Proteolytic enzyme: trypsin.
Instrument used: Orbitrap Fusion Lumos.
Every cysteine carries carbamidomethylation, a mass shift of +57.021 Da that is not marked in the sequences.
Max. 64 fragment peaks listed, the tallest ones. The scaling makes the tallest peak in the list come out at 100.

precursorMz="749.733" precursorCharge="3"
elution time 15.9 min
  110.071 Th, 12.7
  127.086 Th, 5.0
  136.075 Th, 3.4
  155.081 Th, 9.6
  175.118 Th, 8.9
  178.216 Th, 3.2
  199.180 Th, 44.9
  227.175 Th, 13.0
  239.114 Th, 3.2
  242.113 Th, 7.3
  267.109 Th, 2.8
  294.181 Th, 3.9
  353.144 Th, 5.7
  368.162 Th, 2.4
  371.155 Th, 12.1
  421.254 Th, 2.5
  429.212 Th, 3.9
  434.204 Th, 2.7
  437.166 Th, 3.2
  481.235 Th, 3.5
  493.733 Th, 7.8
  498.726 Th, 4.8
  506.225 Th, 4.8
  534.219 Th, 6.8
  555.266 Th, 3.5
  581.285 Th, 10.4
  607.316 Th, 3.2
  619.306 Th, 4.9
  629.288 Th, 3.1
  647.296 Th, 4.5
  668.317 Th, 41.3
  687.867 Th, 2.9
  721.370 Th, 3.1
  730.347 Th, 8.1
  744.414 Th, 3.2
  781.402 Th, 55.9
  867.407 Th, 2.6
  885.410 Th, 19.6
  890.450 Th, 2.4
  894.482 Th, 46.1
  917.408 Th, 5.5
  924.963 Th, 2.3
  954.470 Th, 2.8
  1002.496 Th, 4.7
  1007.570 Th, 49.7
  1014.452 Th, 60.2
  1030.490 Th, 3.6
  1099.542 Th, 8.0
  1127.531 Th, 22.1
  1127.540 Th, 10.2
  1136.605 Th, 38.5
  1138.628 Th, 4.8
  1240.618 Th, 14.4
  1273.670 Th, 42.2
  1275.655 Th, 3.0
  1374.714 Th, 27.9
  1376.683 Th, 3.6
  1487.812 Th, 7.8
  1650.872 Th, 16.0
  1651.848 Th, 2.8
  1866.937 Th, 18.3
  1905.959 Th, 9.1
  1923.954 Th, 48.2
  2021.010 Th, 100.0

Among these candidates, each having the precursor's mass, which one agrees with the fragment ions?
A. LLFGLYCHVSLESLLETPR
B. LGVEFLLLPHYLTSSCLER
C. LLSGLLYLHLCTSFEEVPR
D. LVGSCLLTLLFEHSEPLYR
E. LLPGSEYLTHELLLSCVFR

E. Ion matches (b and y): 3 for A, 1 for B, 4 for C, 2 for D and 19 for E.

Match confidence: confident, 99%
Assigned peaks: 2021.010 [y17], 781.402 [y6], 1007.570 [y8], 1923.954 [y16], 894.482 [y7], 199.180 [a2], 1273.670 [y10], 668.317 [y5], 1136.605 [y9], 1374.714 [y11], 1866.937 [y15], 1650.872 [y13], 1240.618 [b11], 227.175 [b2], 110.071 [imm H], 371.155 [PGSE internal], 581.285 [y4], 155.081 [PG internal], 1905.959 [y16-H2O], 175.118 [y1], 1487.812 [y12], 242.113 [PGS internal], 534.219 [PGSEY internal], 127.086 [PG-CO internal], 1002.496 [y17-NH3^2], 136.075 [imm Y], 239.114 [TH internal], 437.166 [GSEY internal], 687.867 [y11^2], 267.109 [HE internal], 421.254 [y3], 890.450 [y14^2], 924.963 [y15-H2O^2]